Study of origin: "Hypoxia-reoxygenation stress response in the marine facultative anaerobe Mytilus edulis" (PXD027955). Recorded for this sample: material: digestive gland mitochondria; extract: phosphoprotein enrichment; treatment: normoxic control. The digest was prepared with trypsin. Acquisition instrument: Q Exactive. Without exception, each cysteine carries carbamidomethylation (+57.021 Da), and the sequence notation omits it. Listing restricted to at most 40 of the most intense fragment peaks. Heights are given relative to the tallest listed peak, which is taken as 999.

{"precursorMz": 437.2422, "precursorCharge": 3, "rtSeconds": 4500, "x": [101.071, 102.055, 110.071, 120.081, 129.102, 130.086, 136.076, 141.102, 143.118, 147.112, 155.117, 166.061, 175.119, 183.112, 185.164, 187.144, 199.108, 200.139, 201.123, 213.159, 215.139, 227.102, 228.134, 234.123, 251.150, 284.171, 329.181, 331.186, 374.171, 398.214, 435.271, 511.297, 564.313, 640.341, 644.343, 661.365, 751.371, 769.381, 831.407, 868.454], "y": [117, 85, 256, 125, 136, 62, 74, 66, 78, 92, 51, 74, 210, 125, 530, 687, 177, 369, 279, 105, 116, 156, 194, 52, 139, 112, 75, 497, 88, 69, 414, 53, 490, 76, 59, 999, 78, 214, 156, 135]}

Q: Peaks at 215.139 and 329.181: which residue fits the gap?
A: The gap is 114.042, which matches asparagine (N), residue mass 114.043.

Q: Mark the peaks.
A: y1 +K 147.112 | y2 +H 284.171 | y3 +N 398.214 | y4 +L 511.297 | y5 +E 640.341 | y6 +E 769.381 | y7 +V 868.454 | b2 +TL 215.139 | b3 +N 329.181 | y1-H2O 129.102 | y1-NH3 130.086 | y6-H2O 751.371 | a2 187.144 | immonium E 102.055 | immonium H 110.071

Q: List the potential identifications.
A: TLNLVEELNHK
Estimated probability: 99%